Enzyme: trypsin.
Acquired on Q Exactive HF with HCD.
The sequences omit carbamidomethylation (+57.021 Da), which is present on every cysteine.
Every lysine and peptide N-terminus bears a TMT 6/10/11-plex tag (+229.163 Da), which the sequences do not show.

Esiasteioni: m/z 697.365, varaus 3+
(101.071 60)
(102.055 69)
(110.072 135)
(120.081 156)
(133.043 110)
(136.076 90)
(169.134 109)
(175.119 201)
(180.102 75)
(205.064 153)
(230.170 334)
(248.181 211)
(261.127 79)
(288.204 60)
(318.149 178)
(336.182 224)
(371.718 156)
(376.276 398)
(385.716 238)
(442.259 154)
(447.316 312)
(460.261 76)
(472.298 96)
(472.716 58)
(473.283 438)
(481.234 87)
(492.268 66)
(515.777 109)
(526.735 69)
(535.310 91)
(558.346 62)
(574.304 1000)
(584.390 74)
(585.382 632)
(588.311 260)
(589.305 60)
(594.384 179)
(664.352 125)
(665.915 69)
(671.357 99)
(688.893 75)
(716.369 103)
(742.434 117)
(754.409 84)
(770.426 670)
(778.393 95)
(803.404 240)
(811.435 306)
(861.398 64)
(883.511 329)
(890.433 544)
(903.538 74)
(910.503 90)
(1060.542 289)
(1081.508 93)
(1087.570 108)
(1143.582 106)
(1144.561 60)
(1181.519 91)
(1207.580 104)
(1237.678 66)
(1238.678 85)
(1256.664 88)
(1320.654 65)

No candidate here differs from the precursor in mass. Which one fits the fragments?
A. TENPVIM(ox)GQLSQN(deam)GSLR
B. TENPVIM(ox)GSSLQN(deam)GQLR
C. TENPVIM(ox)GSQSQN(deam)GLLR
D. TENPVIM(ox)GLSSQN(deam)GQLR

Pick D, TENPVIM(ox)GLSSQN(deam)GQLR.

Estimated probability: 99%
Assigned peaks:
101.07	Imm-Q
102.06	Imm-E
175.12	y(1)
205.06	int(M(ox)G)
230.17	tag ion
261.13	int(IM(ox))
288.20	y(2)
318.15	int(IM(ox)G)
460.26	b(2)
473.28	y(4)
574.30	b(3)
588.31	y(5)
671.36	b(4)
716.37	y(6)
742.43	a(5)
770.43	b(5)
803.40	y(7)
883.51	b(6)
890.43	y(8)
1060.54	y(10)
1087.57	b(8)
1143.58	y(11)-CH4SO
1207.58	y(11)
1256.66	y(12)-CH4SO
1320.65	y(12)